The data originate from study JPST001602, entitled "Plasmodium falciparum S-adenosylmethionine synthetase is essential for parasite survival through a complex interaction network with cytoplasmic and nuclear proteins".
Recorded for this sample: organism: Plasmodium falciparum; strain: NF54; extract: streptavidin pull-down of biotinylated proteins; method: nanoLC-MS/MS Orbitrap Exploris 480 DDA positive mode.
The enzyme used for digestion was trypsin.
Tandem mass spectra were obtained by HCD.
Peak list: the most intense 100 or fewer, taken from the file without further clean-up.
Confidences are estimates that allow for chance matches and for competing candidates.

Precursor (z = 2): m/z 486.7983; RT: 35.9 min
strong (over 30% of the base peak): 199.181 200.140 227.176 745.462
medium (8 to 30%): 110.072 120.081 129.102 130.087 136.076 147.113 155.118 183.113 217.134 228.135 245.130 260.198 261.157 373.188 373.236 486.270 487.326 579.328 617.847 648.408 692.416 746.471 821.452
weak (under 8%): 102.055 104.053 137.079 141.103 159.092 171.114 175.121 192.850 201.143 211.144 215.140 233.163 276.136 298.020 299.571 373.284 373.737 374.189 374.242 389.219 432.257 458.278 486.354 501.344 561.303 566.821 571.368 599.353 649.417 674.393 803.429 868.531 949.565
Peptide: NLPFQLLK (prob. 99%)
Chemical formula: C47H77N11O11; Monoisotopic mass: 971.5804 Da; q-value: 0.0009; Observed mass: 971.582 Da
Assigned peaks: 120.08 imm F, 129.10 y1-H2O, 130.09 y1-NH3, 147.11 y1, 200.14 a2, 201.14 a2 iso1, 211.14 int(LP), 217.13 int(PF-CO), 228.14 b2, 245.13 int(PF), 260.20 y2, 276.14 int(FQ), 373.19 int(PFQ), 373.24 y6^2, 373.28 y3, 373.74 y6^2 iso1, 374.24 y6^2 iso2, 389.22 int(FQL), 486.27 int(LPFQ), 501.34 y4, 599.35 int(PFQLL), 648.41 y5, 649.42 y5 iso1, 745.46 y6, 746.47 y6 iso1
Probable co-eluting peptide: LIIGDKEIFGISR (3+, m/z 487.62): 175.12 y1, 227.18 b2, 432.26 y4, 579.33 y5, 692.42 y6, 821.45 y7